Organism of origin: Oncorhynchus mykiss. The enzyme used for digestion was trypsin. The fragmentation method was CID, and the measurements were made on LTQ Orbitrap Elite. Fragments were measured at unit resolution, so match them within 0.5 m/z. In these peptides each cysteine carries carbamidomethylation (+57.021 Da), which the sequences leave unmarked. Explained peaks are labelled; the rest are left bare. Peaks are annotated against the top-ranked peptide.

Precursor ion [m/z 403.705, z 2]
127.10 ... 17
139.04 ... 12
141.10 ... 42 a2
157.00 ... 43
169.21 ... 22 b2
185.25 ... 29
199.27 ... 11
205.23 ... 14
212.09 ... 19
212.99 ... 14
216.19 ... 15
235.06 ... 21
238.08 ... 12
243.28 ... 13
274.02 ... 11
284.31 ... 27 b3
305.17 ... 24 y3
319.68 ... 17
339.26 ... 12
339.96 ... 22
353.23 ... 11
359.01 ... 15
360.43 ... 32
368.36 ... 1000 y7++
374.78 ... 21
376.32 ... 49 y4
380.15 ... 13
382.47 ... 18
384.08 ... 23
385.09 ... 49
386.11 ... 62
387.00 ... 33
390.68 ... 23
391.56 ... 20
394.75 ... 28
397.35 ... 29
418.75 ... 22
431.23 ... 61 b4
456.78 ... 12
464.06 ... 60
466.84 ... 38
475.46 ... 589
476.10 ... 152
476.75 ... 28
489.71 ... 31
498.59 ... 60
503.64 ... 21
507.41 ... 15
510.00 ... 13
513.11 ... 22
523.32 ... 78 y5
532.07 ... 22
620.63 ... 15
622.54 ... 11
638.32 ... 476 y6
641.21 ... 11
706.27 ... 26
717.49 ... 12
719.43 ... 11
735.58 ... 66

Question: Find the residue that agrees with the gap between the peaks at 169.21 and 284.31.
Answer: The separation is 115.10, consistent with aspartate (D) at residue mass 115.03.

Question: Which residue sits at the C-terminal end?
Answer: Lysine (K)

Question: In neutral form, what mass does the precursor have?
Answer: 805.395 Da, the result of (m/z minus 1.00728) times 2.

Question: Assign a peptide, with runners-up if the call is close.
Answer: APDFAASK (confidence 95%)

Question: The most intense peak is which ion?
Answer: At m/z 368.36: y7++, corresponding to the last 7 residues (PDFAASK), charge 2+.

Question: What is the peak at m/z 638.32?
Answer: The ion observed at m/z 638.32 is y6. It represents the last 6 residues (DFAASK), charge 1+.

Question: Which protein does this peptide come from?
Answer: Vitellogenin (vtg1, Q92093), residues 21 to 28 (not unique: other genes encoding it, 32).

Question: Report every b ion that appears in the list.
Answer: b2, b3 and b4.